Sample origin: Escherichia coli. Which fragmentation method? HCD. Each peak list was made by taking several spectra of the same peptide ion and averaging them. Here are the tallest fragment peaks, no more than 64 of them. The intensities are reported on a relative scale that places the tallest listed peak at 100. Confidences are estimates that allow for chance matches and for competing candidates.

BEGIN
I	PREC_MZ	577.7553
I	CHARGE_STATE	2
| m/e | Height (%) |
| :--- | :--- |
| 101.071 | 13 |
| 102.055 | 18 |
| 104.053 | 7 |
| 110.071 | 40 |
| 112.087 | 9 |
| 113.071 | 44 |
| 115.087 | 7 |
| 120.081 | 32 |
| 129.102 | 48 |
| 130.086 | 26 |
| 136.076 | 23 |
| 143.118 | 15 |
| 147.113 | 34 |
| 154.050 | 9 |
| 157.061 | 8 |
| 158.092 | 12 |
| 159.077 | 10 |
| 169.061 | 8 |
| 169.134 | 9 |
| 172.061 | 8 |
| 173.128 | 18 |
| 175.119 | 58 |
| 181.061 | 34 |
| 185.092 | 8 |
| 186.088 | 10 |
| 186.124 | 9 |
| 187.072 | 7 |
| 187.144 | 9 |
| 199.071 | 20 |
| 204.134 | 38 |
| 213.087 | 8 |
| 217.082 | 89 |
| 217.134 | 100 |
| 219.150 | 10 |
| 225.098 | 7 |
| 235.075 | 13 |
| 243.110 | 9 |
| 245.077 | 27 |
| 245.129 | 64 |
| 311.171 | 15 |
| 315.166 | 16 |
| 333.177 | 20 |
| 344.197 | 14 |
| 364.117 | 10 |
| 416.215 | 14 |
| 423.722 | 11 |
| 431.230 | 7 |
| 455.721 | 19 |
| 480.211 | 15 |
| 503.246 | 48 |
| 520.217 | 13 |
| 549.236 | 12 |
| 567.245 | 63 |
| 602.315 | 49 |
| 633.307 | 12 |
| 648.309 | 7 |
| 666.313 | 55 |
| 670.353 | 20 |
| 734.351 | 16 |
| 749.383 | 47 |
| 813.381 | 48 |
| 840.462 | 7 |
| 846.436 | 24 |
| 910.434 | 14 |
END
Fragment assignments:
y1 +K	147.113
y2 +G	204.134
y3 +E	333.177
y4 +M[Oxidation]	480.211
y5 +S	567.245
y6 +V	666.313
y7 +F	813.381
y8 +P	910.434
y8(2+)	455.721
b2 +DE	245.077
y1-18	129.102
y1-17	130.086
y2-18	186.124
y3-18	315.166
y4-64	416.215
y5-64	503.246
y5-18	549.236
y6-64	602.315
y6-18	648.309
y7-64	749.383
y8-64	846.436
y8-64(2+)	423.722
a2	217.082
int. PFV	344.197
int. SM[Oxidation]E	364.117
int. PFVS	431.230
immonium E	102.055
immonium M	104.053
immonium F	120.081
Sequence: DEPFVSM[Oxidation]EGK 99%
Modified residues: oxidation on M7 | Share of listed intensity explained: 55% | Backbone bonds with an ion: 8 of 9 | Protein: Glutamate synthase [NADPH] small chain (gltD, P09832) | Position in protein: 279-288 | Residues the ladder does not order: D1-E2